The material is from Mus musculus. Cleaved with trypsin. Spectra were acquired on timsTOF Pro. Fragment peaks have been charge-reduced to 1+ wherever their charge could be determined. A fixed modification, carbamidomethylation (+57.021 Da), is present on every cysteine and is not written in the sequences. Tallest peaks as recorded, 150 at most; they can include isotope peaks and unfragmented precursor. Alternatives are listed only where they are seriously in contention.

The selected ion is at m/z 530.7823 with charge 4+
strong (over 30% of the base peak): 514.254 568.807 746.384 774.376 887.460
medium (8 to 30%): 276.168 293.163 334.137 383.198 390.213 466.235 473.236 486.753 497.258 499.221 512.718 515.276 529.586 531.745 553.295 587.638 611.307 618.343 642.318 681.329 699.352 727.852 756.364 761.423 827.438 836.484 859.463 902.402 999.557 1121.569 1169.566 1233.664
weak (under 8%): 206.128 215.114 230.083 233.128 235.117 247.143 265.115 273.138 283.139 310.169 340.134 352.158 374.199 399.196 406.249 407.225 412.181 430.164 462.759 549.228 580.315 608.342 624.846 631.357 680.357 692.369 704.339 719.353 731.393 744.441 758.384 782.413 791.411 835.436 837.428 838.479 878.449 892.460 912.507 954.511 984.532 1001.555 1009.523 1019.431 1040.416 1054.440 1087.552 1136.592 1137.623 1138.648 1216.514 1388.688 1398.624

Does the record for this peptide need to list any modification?
No.

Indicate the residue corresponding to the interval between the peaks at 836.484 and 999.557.
The match is tyrosine (Y): gap 163.073, residue mass 163.063.

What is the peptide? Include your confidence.
DLREPYIPHYTSLKPYK
Estimated confidence: almost certain, 99%

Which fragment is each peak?
310.169 [y2]; 407.225 [y3]; 836.484 [y7]; 999.557 [y8]; 1136.592 [y9]; 568.807 [y9++]; 1233.664 [y10]; 514.254 [b4]; 611.307 [b5]; 774.376 [b6]; 887.460 [b7]; 984.532 [b8]; 1121.569 [b9]; 859.463 [y14-H2O++]; 756.364 [b6-H2O]; 727.852 [b12-H2O++]; 746.384 [a6]

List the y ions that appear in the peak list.
y2, y3, y7, y8, y9 and y10.

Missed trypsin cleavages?
The peptide has 1, after R3.

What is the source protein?
Ciliary microtubule inner protein 2A (Cimip2a, Q9D4K5), residues 80 to 96.